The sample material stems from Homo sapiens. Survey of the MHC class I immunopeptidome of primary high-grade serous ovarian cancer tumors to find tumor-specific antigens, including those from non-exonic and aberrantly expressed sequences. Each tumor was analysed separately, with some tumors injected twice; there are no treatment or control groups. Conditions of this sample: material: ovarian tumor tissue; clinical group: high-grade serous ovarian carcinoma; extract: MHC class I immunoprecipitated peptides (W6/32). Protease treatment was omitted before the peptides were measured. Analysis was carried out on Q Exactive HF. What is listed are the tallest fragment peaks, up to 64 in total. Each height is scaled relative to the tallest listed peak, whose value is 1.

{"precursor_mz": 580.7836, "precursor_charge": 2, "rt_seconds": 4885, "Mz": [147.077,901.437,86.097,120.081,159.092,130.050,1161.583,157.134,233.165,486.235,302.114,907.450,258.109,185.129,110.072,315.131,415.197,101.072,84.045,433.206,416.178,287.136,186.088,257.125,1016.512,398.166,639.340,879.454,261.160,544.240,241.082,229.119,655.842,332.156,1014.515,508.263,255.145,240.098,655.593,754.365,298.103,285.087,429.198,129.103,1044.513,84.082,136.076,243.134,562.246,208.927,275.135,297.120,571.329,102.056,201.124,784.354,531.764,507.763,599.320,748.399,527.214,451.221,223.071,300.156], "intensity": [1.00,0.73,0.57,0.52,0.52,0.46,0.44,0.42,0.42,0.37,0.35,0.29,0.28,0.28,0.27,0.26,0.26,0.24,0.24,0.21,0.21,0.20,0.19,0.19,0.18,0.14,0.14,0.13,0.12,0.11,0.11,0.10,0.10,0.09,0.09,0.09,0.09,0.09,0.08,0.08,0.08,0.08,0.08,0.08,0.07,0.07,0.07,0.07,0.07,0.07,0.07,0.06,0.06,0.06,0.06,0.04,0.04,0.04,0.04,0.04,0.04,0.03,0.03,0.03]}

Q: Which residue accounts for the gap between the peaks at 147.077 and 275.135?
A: Subtraction gives 128.058, which matches the residue mass of glutamine (Q) (128.059).

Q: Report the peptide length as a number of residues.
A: 10 residues.

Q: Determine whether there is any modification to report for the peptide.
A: Nope.

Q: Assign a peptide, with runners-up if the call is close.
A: ALWDIETGQQ
Match probability: 99%

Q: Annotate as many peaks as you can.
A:
- imm. E-H2O, 84.045
- imm. L/I, 86.097
- imm. Q, 101.072
- imm. E, 102.056
- y1-NH3, 130.050
- y1, 147.077
- a2, 157.134
- imm. W, 159.092
- b2, 185.129
- int. GQ, 186.088
- int. DI-CO, 201.124
- int. DI, 229.119
- int. IE, 243.134
- y2-H2O, 257.125
- y2-NH3, 258.109
- y2, 275.135
- int. TGQ, 287.136
- int. WD, 302.114
- y3-NH3, 315.131
- y3, 332.156
- y4-H2O, 415.197
- y4-NH3, 416.178
- y4, 433.206
- b4, 486.235
- y5-H2O, 544.240
- y5, 562.246
- b5, 599.320
Looks chimeric with: FLFDRPMHV/2 at m/z 581.30, with y2 255.145, b2 261.160, y5 639.340, y6 754.365, y7 901.437, b7 907.450, y8 1014.515, b8 1044.513